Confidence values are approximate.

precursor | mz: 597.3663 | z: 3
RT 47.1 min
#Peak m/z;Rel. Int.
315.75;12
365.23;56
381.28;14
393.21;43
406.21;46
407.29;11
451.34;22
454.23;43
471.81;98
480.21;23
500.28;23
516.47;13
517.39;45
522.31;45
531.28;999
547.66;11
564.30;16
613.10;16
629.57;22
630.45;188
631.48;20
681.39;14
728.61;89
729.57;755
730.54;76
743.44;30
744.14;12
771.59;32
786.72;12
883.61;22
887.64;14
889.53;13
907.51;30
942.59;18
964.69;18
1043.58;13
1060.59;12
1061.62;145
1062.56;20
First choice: [iTRAQ8plex]-VLLVPGPEK[iTRAQ8plex]ET
Chance of being right: 99%
Calculated monoisotopic mass: 1789.0811 Da
Error: -2.2 ppm
Explained intensity: 78%
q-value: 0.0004
From protein: Synaptic vesicle membrane protein VAT-1 homolog (Vat1, Q3MIE4)
Location: 394-404
Neutral mass: 1789.077 Da
Order taken from the database: V1-L2, P5-G6, P7-K9, E10-T11
Assigned peaks: 907.51 y5; 454.23 y5^2; 1061.62 y7; 531.28 y7^2; 517.39 b2; 630.45 b3; 729.57 b4; 883.61 b6; 771.59 b9^2; 522.31 y7-H2O^2; 631.48 b3+i; 730.54 b4+i; 1062.56 y7+i

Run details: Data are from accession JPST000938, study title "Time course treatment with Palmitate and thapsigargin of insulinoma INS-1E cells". Sampled organism(s): Rattus rattus. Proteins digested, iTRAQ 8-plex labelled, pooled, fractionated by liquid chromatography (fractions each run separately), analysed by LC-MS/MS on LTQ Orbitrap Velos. Sample details: material: INS-1E insulinoma cells; strain: INS-1E. Digestion was done with trypsin. Spectra were acquired by CID fragmentation; the instrument was LTQ Orbitrap Velos. The fragment scans are low resolution (about ±0.5 m/z).